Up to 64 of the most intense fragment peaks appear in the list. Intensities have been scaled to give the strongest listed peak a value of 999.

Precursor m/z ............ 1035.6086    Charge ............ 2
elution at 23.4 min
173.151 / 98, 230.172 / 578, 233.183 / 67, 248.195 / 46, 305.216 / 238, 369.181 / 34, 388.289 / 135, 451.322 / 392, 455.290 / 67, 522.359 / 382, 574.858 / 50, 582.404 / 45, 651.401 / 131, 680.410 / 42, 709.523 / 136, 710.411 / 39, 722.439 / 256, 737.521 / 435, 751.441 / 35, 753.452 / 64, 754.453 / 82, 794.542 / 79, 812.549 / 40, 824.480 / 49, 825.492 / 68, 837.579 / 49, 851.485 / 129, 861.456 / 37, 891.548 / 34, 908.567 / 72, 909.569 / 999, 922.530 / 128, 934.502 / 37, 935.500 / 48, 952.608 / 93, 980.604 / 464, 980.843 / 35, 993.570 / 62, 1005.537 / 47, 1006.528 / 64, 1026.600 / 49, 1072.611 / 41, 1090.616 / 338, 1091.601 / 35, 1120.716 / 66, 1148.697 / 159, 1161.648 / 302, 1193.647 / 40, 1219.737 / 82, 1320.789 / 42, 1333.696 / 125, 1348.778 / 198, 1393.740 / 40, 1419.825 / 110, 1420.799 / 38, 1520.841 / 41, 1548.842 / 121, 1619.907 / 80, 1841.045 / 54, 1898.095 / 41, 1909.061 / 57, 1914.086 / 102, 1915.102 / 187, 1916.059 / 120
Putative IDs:
1. (tmtpro)-K(tmtpro)GDAPAAEAEAK(tmtpro), 99%
Mods: a TMTpro tag on the N-terminus, a TMTpro tag on K1 and a TMTpro tag on K12; Chemical formula: C72[13C]21H155N17[15N]6O28; Precursor error: +4.2 ppm; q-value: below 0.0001; Order taken from the database: P5-A6
What each peak is: y1 451.322, y2 522.359, y3 651.401, y4 722.439, y5 851.485, y6 922.530, y8 1090.616, y9 1161.648, y11 1333.696, b1 737.521, b2 794.542, b3 909.569, b4 980.604, b6 1148.697, b6++ 574.858, b7 1219.737, b8 1348.778, b9 1419.825, b9++ 710.411, b11 1619.907, y8-H2O 1072.611, a1 709.523, a4 952.608, a8 1320.789, parent-H2O++ 1026.600, int PAAE 369.181, tag ion 305.216

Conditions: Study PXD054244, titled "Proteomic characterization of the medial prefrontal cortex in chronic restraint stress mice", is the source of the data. Sample species: Mus musculus. Conditions of this sample: material: medial prefrontal cortex. Digest: trypsin. The peptides were measured on Orbitrap Fusion Lumos.